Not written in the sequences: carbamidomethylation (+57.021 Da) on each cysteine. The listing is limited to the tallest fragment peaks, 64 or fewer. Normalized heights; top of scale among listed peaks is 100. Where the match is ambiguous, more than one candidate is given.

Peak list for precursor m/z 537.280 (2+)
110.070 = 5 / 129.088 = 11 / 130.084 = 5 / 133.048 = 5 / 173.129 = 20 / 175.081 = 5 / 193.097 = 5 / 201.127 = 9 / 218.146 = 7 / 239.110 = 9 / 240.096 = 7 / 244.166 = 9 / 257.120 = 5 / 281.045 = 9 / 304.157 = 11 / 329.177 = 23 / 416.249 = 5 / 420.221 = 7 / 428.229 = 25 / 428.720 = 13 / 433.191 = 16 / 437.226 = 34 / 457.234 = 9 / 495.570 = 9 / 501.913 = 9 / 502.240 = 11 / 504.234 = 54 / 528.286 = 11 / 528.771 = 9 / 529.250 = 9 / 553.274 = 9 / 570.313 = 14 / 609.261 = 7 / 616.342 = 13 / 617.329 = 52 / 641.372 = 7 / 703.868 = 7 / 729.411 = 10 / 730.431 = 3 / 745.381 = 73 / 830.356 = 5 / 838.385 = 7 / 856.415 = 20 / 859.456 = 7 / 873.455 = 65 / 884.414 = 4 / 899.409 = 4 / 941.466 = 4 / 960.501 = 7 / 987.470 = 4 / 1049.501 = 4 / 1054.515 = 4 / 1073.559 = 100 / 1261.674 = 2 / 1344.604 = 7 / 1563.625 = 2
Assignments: 173.129 is a2 | 201.127 is b2 | 257.120 is QQ internal | 304.157 is y2 | 329.177 is b3 | 428.229 is y7-H2O++ | 428.720 is y7-NH3++ | 433.191 is y3 | 437.226 is y7++ | 457.234 is b4 | 504.234 is y4 | 528.286 is p-H2O++ | 528.771 is p-NH3++ | 553.274 is b5-NH3 | 570.313 is b5 | 617.329 is y5 | 641.372 is b6 | 745.381 is y6 | 856.415 is y7-NH3 | 873.455 is y7 | 899.409 is b8 | 1073.559 is p
Best match: SLQQLAEER
Match probability: 99%
Modifications: none; Share of listed intensity explained: 72%; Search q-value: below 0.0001; Neutral mass: 1072.545 Da; Order not shown by the fragments: S1-L2

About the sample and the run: Proteolytic enzyme: trypsin.